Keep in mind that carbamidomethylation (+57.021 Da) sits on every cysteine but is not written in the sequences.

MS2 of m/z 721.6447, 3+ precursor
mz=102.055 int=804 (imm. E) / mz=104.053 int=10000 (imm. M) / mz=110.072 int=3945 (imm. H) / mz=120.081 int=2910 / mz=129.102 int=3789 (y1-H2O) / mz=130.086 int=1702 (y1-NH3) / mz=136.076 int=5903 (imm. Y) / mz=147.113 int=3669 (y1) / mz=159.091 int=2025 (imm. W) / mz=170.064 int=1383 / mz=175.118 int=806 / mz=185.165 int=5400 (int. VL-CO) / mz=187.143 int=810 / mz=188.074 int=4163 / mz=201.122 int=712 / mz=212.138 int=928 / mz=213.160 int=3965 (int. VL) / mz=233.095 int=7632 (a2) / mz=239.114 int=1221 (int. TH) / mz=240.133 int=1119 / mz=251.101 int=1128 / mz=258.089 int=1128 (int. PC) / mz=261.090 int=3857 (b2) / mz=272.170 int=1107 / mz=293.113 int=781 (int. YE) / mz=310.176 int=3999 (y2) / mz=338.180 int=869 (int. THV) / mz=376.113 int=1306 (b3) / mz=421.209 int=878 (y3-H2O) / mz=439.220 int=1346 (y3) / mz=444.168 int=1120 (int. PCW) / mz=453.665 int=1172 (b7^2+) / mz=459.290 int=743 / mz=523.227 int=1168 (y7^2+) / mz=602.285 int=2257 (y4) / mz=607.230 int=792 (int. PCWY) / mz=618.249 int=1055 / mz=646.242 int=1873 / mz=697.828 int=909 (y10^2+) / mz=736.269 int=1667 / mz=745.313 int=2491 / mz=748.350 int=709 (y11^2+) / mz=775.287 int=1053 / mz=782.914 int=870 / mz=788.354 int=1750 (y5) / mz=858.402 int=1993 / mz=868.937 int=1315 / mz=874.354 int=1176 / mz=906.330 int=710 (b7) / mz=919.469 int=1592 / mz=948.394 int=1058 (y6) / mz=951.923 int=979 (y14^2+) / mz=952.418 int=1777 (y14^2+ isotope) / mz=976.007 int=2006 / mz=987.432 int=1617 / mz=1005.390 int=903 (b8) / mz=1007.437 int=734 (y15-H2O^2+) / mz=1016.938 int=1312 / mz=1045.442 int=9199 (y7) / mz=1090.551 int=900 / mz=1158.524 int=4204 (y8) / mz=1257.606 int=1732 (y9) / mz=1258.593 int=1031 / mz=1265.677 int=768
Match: MEDYETHVLPCWYEYK
P(correct): 0.99
Elemental formula: C99H135N21O30S2; Calculated monoisotopic mass: 2161.9125 Da; Explained intensity: 71%; Bonds covered: 13 of 15; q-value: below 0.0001; From protein: Receptor activity-modifying protein 2 (Ramp2, Q9WUP0); Species: Mus musculus; Order not shown by the fragments: M1-E2, Y4-E5

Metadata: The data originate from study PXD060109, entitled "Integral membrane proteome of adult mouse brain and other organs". The sample material stems from Mus musculus. Sample details: genotype: wild type; material: lung; extract: integral membrane fraction (carbonate-extracted); time: adult. Protein digestion was performed with trypsin.